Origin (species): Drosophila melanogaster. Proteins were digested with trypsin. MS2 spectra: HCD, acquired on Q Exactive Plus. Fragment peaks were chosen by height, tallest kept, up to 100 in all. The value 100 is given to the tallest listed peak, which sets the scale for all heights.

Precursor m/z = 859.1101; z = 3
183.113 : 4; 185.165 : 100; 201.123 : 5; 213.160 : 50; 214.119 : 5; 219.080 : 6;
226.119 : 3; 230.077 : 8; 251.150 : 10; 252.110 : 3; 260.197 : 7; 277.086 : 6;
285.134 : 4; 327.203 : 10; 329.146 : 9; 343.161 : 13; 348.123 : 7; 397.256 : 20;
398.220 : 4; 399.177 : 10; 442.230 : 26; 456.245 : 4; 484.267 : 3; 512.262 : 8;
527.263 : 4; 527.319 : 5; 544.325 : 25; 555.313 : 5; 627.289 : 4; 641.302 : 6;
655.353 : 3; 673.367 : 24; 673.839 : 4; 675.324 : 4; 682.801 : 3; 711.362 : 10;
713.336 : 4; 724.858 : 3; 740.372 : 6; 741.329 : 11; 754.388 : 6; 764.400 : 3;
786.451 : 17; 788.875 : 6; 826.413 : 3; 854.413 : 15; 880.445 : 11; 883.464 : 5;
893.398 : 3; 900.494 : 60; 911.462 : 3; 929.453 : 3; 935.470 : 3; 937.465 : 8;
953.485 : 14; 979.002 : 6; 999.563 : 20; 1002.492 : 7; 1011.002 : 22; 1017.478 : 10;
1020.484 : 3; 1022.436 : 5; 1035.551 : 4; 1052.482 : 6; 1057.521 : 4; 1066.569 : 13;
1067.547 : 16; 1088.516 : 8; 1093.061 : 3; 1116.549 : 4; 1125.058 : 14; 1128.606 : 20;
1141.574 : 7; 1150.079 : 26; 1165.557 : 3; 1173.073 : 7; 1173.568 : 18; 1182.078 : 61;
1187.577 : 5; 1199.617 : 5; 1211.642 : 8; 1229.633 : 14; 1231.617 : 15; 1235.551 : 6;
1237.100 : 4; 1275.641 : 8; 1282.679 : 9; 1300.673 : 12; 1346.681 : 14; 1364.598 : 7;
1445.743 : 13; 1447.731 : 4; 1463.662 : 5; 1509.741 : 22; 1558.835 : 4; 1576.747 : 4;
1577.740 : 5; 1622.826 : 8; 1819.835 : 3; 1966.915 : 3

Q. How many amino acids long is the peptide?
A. Residue count: 21.

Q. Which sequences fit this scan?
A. IVNDIFNHIYAM(ox)EVNLEFHIK
Match confidence: strong

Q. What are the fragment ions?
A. 185.165 [a2], 1182.078 [y19++], 900.494 [y7], 213.160 [b2], 442.230 [b4], 1150.079 [y19-CH4SO++], 544.325 [y4], 673.367 [y5], 1011.002 [y16++], 1509.741 [y12], 999.563 [y8], 397.256 [y3], 1128.606 [y9], 1173.568 [y19-NH3++], 786.451 [y6], 1067.547 [y17++], 1231.617 [y20++], 1229.633 [b10], 1125.058 [y18++], 953.485 [b8], 1346.681 [y11], 1066.569 [b9], 1445.743 [y12-CH4SO], 343.161 [int NDI], 1300.673 [b11], 880.445 [y14++], 251.150 [int HI], 327.203 [b3], 399.177 [int FNH], 1282.679 [y11-CH4SO], 329.146 [int VND], 230.077 [int ND], 512.262 [int IFNH], 1275.641 [y10], 937.465 [y15++], 1211.642 [y10-CH4SO], 1622.826 [y13], 1002.492 [y16-NH3++], 1173.073 [y19-H2O++], 348.123 [int AM(ox)E], 260.197 [y2], 277.086 [int M(ox)E], 219.080 [int AM(ox)], 788.875 [b13++], 979.002 [y16-CH4SO++], 883.464 [y7-NH3], 1577.740 [b13 iso1], 1199.617 [y20-CH4SO++], 214.119 [int VN], 555.313 [b5], 527.319 [a5], 1576.747 [b13], 285.134 [int FH], 527.263 [int LEFH], 673.839 [y11++], 1558.835 [y13-CH4SO], 1035.551 [y17-CH4SO++], 456.245 [int EVNL], 398.220 [int FHI], 1116.549 [y18-NH3++], 1093.061 [y18-CH4SO++], 252.110 [int NH], 655.353 [y5-H2O], 935.470 [b8-H2O]

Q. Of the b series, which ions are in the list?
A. b2, b3, b4, b5, b8, b9, b10, b11 and b13.

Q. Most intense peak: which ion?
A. m/z 185.165 is a2: the first 2 residues (IV), charge 1+, minus CO.